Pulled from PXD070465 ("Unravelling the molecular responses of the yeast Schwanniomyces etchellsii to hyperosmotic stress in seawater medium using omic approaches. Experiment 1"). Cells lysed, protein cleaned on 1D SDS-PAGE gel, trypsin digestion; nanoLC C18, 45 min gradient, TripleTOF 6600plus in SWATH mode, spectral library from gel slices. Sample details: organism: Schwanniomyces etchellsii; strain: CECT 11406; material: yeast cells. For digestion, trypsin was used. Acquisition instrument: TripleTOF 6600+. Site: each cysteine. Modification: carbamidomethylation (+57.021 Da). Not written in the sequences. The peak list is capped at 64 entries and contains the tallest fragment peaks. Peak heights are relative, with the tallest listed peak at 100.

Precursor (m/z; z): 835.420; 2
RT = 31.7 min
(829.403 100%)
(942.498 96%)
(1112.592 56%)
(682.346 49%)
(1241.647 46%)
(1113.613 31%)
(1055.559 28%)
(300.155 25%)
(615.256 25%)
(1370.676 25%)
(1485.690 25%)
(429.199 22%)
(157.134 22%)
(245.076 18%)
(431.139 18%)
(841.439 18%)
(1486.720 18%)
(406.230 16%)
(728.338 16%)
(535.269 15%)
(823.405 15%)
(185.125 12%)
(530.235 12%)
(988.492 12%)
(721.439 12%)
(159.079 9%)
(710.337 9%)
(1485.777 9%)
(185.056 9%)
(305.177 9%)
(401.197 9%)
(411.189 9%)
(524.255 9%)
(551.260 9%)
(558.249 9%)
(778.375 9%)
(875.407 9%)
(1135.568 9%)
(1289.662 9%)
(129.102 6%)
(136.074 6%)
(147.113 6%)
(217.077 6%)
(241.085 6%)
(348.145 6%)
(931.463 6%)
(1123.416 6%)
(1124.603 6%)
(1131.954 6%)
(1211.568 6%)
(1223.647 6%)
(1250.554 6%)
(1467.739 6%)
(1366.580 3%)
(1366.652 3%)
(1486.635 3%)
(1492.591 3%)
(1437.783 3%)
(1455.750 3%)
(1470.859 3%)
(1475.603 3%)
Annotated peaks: 829.40 (y7) | 942.50 (y8) | 1112.59 (y10) | 682.35 (y6) | 1241.65 (y11) | 1055.56 (y9) | 300.16 (b3) | 615.26 (b6) | 1370.68 (y12) | 1485.69 (y13) | 429.20 (b4) | 157.13 (a2) | 245.08 (int(DE)) | 431.14 (int(DEEG)) | 841.44 (b8) | 406.23 (y4) | 728.34 (b7) | 535.27 (y5) | 823.41 (b8-H2O) | 185.13 (b2) | 988.49 (b9) | 710.34 (b7-H2O) | 305.18 (y3) | 401.20 (a4) | 411.19 (b4-H2O) | 558.25 (b5) | 1135.57 (b10) | 129.10 (y1-H2O) | 147.11 (y1) | 1223.65 (y11-H2O)
Putative peptide: LADEEGLLFFETSAK [99%]
Modifications: none; Intensity explained: 76%; Bonds covered: 12 of 14; Neutral mass: 1668.825 Da; Order taken from the database: L1-A2, S13-A14